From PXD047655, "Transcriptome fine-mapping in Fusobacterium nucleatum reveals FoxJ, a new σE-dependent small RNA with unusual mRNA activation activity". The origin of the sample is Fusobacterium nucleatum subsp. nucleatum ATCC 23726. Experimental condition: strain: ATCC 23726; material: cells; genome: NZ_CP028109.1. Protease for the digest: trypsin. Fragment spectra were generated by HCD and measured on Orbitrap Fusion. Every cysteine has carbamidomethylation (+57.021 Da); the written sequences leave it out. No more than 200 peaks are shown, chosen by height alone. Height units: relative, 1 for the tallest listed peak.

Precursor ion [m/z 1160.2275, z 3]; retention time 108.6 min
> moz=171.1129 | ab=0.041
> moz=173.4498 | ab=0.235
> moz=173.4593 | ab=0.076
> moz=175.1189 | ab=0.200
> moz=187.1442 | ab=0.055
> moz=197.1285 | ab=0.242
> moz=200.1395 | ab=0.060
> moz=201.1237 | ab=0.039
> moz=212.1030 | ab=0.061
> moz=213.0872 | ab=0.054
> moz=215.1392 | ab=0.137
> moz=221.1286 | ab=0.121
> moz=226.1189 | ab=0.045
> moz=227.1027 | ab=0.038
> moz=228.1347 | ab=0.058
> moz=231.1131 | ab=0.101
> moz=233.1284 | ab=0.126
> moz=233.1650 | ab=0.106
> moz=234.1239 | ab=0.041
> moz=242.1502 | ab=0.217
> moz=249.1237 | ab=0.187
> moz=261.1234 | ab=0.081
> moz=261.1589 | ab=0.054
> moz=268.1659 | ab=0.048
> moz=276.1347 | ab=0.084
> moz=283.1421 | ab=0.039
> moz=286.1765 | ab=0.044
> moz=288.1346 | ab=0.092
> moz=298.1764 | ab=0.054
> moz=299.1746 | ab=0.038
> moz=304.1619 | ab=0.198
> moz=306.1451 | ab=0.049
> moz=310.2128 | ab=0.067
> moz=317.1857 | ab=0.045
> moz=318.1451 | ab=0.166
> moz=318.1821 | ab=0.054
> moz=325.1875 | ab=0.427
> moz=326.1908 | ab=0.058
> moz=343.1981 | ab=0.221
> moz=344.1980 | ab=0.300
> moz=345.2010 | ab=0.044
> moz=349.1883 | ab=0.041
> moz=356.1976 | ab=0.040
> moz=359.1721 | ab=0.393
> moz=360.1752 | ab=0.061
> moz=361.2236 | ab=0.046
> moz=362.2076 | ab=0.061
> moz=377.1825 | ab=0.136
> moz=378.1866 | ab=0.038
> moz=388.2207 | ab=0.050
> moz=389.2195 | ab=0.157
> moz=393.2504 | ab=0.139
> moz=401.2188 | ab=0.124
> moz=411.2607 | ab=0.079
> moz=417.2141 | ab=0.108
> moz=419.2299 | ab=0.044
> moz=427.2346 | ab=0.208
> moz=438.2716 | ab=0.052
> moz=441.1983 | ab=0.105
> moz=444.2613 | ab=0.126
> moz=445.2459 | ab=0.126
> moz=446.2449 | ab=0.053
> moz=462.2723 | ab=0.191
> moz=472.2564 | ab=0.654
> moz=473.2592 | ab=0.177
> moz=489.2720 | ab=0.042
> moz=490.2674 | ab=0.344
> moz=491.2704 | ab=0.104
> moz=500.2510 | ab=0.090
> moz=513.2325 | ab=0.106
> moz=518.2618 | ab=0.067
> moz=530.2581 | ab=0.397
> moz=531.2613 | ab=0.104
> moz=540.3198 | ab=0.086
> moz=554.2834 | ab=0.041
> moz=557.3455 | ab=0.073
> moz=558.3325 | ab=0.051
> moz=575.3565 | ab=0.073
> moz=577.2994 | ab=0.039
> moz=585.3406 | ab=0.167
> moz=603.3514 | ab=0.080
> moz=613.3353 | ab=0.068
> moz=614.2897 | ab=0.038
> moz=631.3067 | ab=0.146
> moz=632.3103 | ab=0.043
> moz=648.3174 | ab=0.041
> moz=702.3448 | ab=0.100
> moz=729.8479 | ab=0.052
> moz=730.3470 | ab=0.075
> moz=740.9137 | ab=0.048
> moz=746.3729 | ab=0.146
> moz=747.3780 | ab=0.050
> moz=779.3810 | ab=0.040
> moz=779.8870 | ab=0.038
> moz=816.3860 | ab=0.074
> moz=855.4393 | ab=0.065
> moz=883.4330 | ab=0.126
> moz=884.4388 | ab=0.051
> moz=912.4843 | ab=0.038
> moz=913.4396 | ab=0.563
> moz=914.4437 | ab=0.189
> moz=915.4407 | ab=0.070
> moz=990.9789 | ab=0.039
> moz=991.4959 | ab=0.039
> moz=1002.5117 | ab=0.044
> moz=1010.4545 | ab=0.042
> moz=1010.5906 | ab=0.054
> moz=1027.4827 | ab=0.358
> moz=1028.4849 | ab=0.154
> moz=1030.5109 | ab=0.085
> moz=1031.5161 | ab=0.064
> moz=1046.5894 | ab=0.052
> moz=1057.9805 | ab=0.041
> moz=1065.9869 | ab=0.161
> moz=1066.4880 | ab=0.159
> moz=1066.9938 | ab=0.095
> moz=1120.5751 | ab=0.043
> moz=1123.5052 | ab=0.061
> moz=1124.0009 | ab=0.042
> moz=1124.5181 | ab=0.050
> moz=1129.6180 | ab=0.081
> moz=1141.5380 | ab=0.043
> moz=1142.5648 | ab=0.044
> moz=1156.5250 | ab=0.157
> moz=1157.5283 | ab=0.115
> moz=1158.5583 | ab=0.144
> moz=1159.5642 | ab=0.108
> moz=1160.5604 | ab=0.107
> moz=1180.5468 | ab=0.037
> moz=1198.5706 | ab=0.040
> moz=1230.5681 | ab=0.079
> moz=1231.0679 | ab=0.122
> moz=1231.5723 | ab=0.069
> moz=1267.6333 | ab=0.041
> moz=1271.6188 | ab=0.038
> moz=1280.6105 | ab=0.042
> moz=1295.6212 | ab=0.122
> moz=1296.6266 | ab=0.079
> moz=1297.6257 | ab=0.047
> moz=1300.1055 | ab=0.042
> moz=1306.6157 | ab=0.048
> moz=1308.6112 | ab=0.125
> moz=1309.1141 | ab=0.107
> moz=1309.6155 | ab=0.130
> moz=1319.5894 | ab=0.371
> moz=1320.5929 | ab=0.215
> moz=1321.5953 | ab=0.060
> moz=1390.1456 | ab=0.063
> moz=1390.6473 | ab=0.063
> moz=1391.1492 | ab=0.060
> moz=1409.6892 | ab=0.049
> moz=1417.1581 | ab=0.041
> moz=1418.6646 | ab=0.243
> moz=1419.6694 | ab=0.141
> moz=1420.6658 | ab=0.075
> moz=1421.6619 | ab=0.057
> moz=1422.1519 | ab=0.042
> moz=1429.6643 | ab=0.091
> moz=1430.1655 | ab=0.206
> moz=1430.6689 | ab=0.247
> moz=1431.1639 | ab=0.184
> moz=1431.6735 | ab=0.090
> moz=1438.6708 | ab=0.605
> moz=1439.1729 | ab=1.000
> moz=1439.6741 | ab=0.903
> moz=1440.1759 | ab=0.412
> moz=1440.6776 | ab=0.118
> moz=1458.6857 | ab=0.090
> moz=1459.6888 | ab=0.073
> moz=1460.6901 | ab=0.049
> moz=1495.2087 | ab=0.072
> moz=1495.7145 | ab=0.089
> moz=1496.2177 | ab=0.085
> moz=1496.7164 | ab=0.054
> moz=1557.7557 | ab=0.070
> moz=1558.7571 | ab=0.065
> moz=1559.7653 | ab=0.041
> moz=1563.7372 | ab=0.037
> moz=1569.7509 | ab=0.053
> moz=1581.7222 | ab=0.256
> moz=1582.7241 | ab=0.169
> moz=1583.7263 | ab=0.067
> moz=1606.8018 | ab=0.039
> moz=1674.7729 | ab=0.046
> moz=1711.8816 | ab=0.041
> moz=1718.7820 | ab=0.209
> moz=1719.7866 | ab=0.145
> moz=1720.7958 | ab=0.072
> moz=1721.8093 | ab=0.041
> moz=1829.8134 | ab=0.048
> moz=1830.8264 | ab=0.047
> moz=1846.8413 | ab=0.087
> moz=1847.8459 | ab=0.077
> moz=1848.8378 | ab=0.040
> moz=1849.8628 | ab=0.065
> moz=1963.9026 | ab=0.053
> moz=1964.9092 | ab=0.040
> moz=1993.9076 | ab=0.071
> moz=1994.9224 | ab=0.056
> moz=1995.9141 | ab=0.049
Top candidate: GALTFIPYGVTIDHFQHYVYENPNATPEER, 99%
Elemental formula: C160H228N40O48
Calculated mass: 3477.6630 Da
Precursor error: -0.7 ppm
Share of listed intensity explained: 70%
Backbone bonds with an ion: 24 of 29
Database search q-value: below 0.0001
From protein: Oligoendopeptidase, M3 family (HMPREF0397_0887, D5RCF2)
Residues: 415-444
Organism: Fusobacterium nucleatum
Stretches of unproven order: G1-L3, G9-V10, T11-I12, P27-E28
Peak labels: y1+ (175.12), int LT-CO (187.14), int LT-H2O (197.13), int VT (201.12), int NP (212.10), int LT (215.14), int TF-CO (221.13), int PE (227.10), int TF-H2O (231.11), int PY-CO (233.13), int FI-CO (233.17), b3+ (242.15), int TF (249.12), int PY (261.12), int FI (261.16), int ALT-H2O (268.17), int FQ (276.13), int PNA (283.14), int ALT (286.18), y2+ (304.16), int PYG (318.15), b4-H2O+ (325.19), b4-H2O+ isotope (326.19), b4+ (343.20), int LTF-H2O (344.20), int LTF-H2O isotope (345.20), int LTF (362.21), int PYGV (417.21), a5+ (462.27), b5-H2O+ (472.26), b5-H2O+ isotope (473.26), b5+ (490.27), b5+ isotope (491.27), y4-NH3+ (513.23), int PYGVT (518.26), y4+ (530.26), y4+ isotope (531.26), a6+ (575.36), b6-H2O+ (585.34), b6+ (603.35), y5+ (631.31), y5+ isotope (632.31), y6+ (702.34), y7+ (816.39), y8+ (913.44), y8+ isotope (914.44), y8+ 2nd isotope (915.44), y9-NH3+ (1010.45), y9+ (1027.48), y9+ isotope (1028.48), y17++ (1065.99), y17++ isotope (1066.49), y17++ 2nd isotope (1066.99), y18++ (1123.51), y18++ isotope (1124.00), y10+ (1156.53), y10+ isotope (1157.53), y20++ (1230.57), y20++ isotope (1231.07), y20++ 2nd isotope (1231.57), y22-NH3++ (1300.11), y22++ (1308.61), y22++ isotope (1309.11), y22++ 2nd isotope (1309.62), y11+ (1319.59), y11+ isotope (1320.59), y11+ 2nd isotope (1321.60), y23++ (1390.15), y23++ isotope (1390.65), y23++ 2nd isotope (1391.15), y12+ (1418.66), y12+ isotope (1419.67), y12+ 2nd isotope (1420.67), y12+ 3rd isotope (1421.66), y24-H2O++ (1429.66), y24-NH3++ (1430.17), y24-NH3++ isotope (1430.67), y24-NH3++ 2nd isotope (1431.16), y24-NH3++ 3rd isotope (1431.67), y24++ (1438.67), y24++ isotope (1439.17), y24++ 2nd isotope (1439.67), y24++ 3rd isotope (1440.18), y25++ (1495.21), y25++ isotope (1495.71), y25++ 2nd isotope (1496.22), y25++ 3rd isotope (1496.72), y13+ (1581.72), y13+ isotope (1582.72), y13+ 2nd isotope (1583.73), y14+ (1718.78), y14+ isotope (1719.79), y14+ 2nd isotope (1720.80), y14+ 3rd isotope (1721.81), y15-NH3+ (1829.81), y15-NH3+ isotope (1830.83), y15+ (1846.84), y15+ isotope (1847.85), y15+ 2nd isotope (1848.84), y16+ (1993.91), y16+ isotope (1994.92), y16+ 2nd isotope (1995.91)